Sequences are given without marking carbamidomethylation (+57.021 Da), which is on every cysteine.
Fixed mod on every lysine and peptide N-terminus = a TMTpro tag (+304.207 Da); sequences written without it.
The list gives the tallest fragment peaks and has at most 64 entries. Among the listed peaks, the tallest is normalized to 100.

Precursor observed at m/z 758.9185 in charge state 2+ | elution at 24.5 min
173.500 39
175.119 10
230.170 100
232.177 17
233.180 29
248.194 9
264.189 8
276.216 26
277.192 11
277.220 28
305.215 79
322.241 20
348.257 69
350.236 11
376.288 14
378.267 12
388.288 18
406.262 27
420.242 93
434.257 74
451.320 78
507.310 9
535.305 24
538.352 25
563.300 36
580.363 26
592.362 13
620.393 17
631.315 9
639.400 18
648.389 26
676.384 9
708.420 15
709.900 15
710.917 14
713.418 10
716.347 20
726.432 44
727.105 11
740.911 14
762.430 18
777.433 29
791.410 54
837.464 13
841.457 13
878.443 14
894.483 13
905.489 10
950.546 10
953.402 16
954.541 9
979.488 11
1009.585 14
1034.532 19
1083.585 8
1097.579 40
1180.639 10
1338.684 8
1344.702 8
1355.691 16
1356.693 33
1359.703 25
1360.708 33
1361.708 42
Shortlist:
* EELDSTSK 99%
Calculated monoisotopic mass: 1515.8277 Da
Precursor error: -3.5 ppm
Bond coverage: 7 of 7
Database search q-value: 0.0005
Protein: PHD finger protein 3 (Phf3, D3ZKI5)
Residues: 1080-1087
Species: Rattus norvegicus
Observed mass: 1515.822 Da
Order not shown by the fragments: none
Peak identities:
173.500 39 ?
175.119 10 ?
230.170 100 ?
232.177 17 ?
233.180 29 ?
248.194 9 ?
264.189 8 ?
276.216 26 ?
277.192 11 ?
277.220 28 ?
305.215 79 tag ion
322.241 20 ?
348.257 69 ?
350.236 11 ?
376.288 14 ?
378.267 12 ?
388.288 18 ?
406.262 27 a1
420.242 93 ?
434.257 74 b1
451.320 78 y1
507.310 9 ?
535.305 24 a2
538.352 25 y2
563.300 36 b2
580.363 26 ?
592.362 13 ?
620.393 17 ?
631.315 9 ?
639.400 18 y3
648.389 26 a3
676.384 9 b3
708.420 15 y4-H2O
709.900 15 ?
710.917 14 ?
713.418 10 ?
716.347 20 ?
726.432 44 y4
727.105 11 ?
740.911 14 ?
762.430 18 ?
777.433 29 ?
791.410 54 b4
837.464 13 ?
841.457 13 y5
878.443 14 b5
894.483 13 ?
905.489 10 ?
950.546 10 ?
953.402 16 ?
954.541 9 y6
979.488 11 b6
1009.585 14 ?
1034.532 19 ?
1083.585 8 y7
1097.579 40 ?
1180.639 10 ?
1338.684 8 ?
1344.702 8 ?
1355.691 16 ?
1356.693 33 ?
1359.703 25 ?
1360.708 33 ?
1361.708 42 ?

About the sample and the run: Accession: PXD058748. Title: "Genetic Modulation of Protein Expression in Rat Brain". Sample species: Rattus norvegicus. Sample conditions: material: whole brain. Digestion: trypsin. Instrument and fragmentation method: Orbitrap Fusion, HCD.